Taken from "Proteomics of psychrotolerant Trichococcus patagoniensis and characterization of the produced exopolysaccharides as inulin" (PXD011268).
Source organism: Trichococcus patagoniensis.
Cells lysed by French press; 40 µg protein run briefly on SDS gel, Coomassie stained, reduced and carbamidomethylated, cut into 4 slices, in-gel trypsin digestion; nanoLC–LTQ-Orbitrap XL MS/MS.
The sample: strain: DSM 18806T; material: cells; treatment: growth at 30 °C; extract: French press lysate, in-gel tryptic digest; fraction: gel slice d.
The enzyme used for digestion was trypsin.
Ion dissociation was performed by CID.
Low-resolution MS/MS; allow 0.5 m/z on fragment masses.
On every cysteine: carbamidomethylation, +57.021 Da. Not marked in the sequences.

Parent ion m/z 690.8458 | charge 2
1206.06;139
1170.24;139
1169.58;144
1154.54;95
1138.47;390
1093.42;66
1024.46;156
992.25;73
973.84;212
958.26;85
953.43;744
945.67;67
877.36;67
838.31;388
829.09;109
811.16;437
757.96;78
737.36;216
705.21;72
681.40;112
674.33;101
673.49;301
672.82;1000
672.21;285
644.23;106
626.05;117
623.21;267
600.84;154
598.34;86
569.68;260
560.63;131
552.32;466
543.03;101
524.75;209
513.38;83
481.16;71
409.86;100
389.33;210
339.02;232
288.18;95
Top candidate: EINADTNAYTLR, 0.99
Mods: none | Elemental formula: C58H93N17O22 | Monoisotopic mass: 1379.6681 Da | Error: +6.5 ppm | Bonds covered: 9 of 11 | Taxon: Trichococcus patagoniensis
Fragment assignments:
mz,ion
288.18,y2
389.33,y3
552.32,y4
623.21,y5
737.36,y6
838.31,y7
953.43,y8
1024.46,y9
1138.47,y10
569.68,y10^2+
644.23,b6
992.25,b9
1093.42,b10
339.02,b3-H2O